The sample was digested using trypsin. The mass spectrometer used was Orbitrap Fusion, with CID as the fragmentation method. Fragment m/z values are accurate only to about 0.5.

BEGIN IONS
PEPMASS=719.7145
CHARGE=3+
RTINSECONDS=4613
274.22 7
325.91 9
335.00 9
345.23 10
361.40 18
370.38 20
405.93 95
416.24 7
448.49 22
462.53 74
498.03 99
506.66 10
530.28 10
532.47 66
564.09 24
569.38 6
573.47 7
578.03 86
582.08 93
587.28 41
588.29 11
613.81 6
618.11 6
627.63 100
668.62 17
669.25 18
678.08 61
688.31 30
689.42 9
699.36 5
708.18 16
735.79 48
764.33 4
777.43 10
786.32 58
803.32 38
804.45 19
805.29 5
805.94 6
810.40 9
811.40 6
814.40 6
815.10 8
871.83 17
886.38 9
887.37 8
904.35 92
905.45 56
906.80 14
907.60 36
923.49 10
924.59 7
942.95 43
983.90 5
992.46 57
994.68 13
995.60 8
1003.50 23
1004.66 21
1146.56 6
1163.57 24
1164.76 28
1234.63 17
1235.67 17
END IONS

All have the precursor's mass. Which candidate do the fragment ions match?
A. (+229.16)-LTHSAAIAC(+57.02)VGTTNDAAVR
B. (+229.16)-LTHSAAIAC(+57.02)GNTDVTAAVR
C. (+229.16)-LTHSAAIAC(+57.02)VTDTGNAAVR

Best fit: C
Compare the matched b and y ions: 26 for A, 23 for B and 33 for C.

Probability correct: 0.99
Assignments:
* 274.22 = y2+
* 345.23 = y3+
* 530.28 = y5+
* 587.28 = y6+
* 688.31 = y7+
* 803.32 = y8+
* 904.35 = y9+
* 1003.50 = y10+
* 1163.57 = y11+
* 582.08 = y11++
* 1234.63 = y12+
* 335.00 = b4++
* 370.38 = b5++
* 810.40 = b6+
* 405.93 = b6++
* 923.49 = b7+
* 462.53 = b7++
* 994.68 = b8+
* 498.03 = b8++
* 578.03 = b9++
* 627.63 = b10++
* 678.08 = b11++
* 735.79 = b12++
* 814.40 = b14++
* 871.83 = b15++
* 906.80 = b16++
* 942.95 = b17++
* 992.46 = b18++
* 886.38 = y9-H2O+
* 1146.56 = y11-NH3+
* 1235.67 = b10-H2O+
* 786.32 = b13++ or y8-NH3+
* 588.29 = y6+ isotope
* 689.42 = y7+ isotope
* 804.45 = y8+ isotope
* 905.45 = y9+ isotope
* 995.60 = b8+ isotope